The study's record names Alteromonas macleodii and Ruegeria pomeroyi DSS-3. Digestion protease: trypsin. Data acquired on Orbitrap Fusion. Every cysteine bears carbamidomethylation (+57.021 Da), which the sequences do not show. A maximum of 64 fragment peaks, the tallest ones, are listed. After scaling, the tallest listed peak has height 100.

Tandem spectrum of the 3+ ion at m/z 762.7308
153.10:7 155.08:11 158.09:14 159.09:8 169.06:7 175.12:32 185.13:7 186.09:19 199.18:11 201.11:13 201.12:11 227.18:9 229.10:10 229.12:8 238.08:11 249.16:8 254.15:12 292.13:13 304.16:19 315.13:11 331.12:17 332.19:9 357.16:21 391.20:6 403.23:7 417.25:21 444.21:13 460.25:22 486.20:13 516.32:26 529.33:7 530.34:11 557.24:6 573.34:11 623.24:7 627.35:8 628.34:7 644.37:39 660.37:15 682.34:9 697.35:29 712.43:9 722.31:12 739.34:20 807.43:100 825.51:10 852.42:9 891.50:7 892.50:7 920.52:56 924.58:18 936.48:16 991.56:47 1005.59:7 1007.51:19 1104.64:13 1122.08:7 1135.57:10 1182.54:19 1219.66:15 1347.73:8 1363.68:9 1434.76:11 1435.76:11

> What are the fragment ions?
* 175.12 = y1 +R
* 304.16 = y2 +E
* 417.25 = y3 +I
* 516.32 = y4 +V
* 644.37 = y5 +Q
* 807.43 = y6 +Y
* 920.52 = y7 +L
* 991.56 = y8 +A
* 1104.64 = y9 +L
* 1219.66 = y10 +D
* 1347.73 = y12 +GA
* 1434.76 = y13 +S
* 186.09 = b2 +NA
* 315.13 = b3 +E
* 486.20 = b5 +GN
* 739.34 = b8 +PGV
* 852.42 = b9 +L
* 1182.54 = b13
* 627.35 = y5-NH3
* 169.06 = b2-NH3
* 623.24 = b7-NH3
* 722.31 = b8-NH3
* 158.09 = a2
* 155.08 = internal-PG
* 185.13 = internal-LA
* 201.12 = internal-LS
* 229.12 = internal-DL
* 254.15 = internal-PGV
* 292.13 = internal-YQ
* 331.12 = internal-SGAD
* 391.20 = internal-YQV
* 1435.76 = y13 isotope

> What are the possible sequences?
NAEGNPGVLSGADLALYQVIER
How sure: near certain
Runners-up: n/a

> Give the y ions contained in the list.
y1, y2, y3, y4, y5, y6, y7, y8, y9, y10, y12 and y13.

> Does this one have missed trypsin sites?
No.

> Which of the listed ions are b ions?
b2, b3, b5, b8, b9 and b13.

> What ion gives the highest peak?
Identity of m/z 807.43: y6 - the last 6 residues (YQVIER), charge 1+.